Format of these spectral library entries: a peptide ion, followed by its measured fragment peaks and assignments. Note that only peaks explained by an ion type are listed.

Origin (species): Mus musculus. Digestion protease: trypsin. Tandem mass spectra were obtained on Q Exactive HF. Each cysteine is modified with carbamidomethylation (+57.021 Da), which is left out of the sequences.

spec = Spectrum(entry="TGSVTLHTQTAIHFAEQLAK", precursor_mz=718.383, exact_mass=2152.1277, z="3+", peaks=[
    (110.072,1000,"imm H"),
    (472.253,828,"y8++"),
    (129.102,670,"y1-H2O"),
    (806.438,621,"y7"),
    (147.113,509,"y1"),
    (943.500,474,"y8"),
    (246.109,436,"b3"),
    (218.150,417,"y2"),
    (729.393,413,"y13++"),
    (797.917,384,"y14++"),
    (159.077,373,"b2"),
    (674.353,368,"b13++"),
    (228.098,240,"b3-H2O"),
    (659.371,210,"y6"),
    (789.408,209,"y7-NH3"),
    (130.086,209,"y1-NH3"),
    (120.081,202,"imm F"),
    (1210.635,194,"b12"),
    (712.713,189,"parent-NH3+++"),
    (911.960,169,"b17++"),
    (215.139,135,"internal TL"),
    (712.374,132,"parent-H2O+++"),
    (285.135,127,"internal HF")
])
ID confidence: 99%

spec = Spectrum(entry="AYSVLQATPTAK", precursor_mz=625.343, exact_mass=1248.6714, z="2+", peaks=[
    (207.113,1000,"a2"),
    (416.250,878,"y4"),
    (829.477,836,"y8"),
    (304.129,710,"b3-H2O"),
    (136.076,681,"imm Y"),
    (235.108,556,"b2"),
    (716.393,549,"y7"),
    (588.335,493,"y6"),
    (1015.578,443,"y10"),
    (322.140,431,"b3"),
    (403.197,326,"b4-H2O"),
    (517.297,299,"y5"),
    (699.366,274,"y7-NH3"),
    (159.113,236,"internal SV-CO"),
    (928.545,182,"y9"),
    (187.108,169,"internal SV"),
    (242.150,129,"internal LQ"),
    (218.150,129,"y2"),
    (398.241,122,"y4-H2O"),
    (415.241,95,"y8++"),
    (698.381,93,"y7-H2O"),
    (421.208,93,"b4"),
    (147.113,89,"y1"),
    (129.102,76,"y1-H2O"),
    (499.287,70,"y5-H2O"),
    (300.191,64,"internal SVL"),
    (811.464,60,"y8-H2O"),
    (570.325,58,"y6-H2O"),
    (393.213,53,"a4"),
    (812.452,52,"y8-NH3"),
    (319.198,33,"y3"),
    (332.159,33,"internal YSV-H2O"),
    (350.171,33,"internal YSV"),
    (213.159,32,"internal VL"),
    (997.566,31,"y10-H2O"),
    (251.102,29,"internal YS"),
    (406.728,29,"y8-NH3++"),
    (270.145,28,"internal ATP"),
    (414.234,27,"internal LQAT"),
    (252.134,27,"internal ATP-H2O"),
    (185.165,26,"internal VL-CO"),
    (282.182,24,"internal SVL-H2O"),
    (200.139,24,"y2-H2O"),
    (130.087,23,"y1-NH3"),
    (199.108,22,"internal TP"),
    (301.151,20,"internal QAT"),
    (171.113,19,"internal TP-CO"),
    (358.702,19,"y7++"),
    (233.092,19,"internal YS-H2O"),
    (349.695,16,"y7-H2O++"),
    (341.219,16,"internal VLQ")
])
ID confidence: 99%

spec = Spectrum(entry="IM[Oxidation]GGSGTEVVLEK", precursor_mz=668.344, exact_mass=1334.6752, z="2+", peaks=[
    (1075.563,1000,"y11"),
    (261.127,388,"b2"),
    (636.345,279,"parent-CH4SO++"),
    (389.239,261,"y3"),
    (488.309,209,"y4"),
    (579.804,203,"y12-CH4SO++"),
    (197.129,189,"b2-CH4SO"),
    (147.113,182,"y1"),
    (874.485,179,"y8"),
    (276.155,174,"y2"),
    (205.064,157,"internal M[Oxidation]G"),
    (611.802,150,"y12++"),
    (129.102,136,"y1-H2O"),
    (1018.539,126,"y10"),
    (587.375,124,"y5"),
    (961.517,111,"y9"),
    (1057.549,104,"y11-H2O"),
    (602.797,102,"y12-H2O++"),
    (1222.593,97,"y12"),
    (258.145,93,"y2-H2O"),
    (716.415,80,"y6"),
    (130.086,78,"y1-NH3"),
    (1158.591,68,"y12-CH4SO"),
    (262.085,39,"internal M[Oxidation]GG"),
    (375.170,36,"b4"),
    (817.465,34,"y7"),
    (947.451,32,"b10"),
    (318.147,30,"b3"),
    (659.336,29,"parent-H2O++"),
    (830.373,27,"b9-H2O"),
    (243.134,22,"internal LE"),
    (177.069,21,"internal M[Oxidation]G-CO")
])
ID confidence: 99%

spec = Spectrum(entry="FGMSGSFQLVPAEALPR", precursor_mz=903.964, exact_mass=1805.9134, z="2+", peaks=[
    (753.425,1000,"y7"),
    (965.582,245,"y9"),
    (852.493,242,"y8"),
    (120.081,234,"imm F"),
    (1093.636,212,"y10"),
    (1240.703,156,"y11"),
    (175.119,130,"y1"),
    (456.293,107,"y4"),
    (104.053,61,"imm M"),
    (101.071,48,"imm Q"),
    (272.171,46,"y2"),
    (1384.747,46,"y13"),
    (1471.778,42,"y14")
])
ID confidence: 99%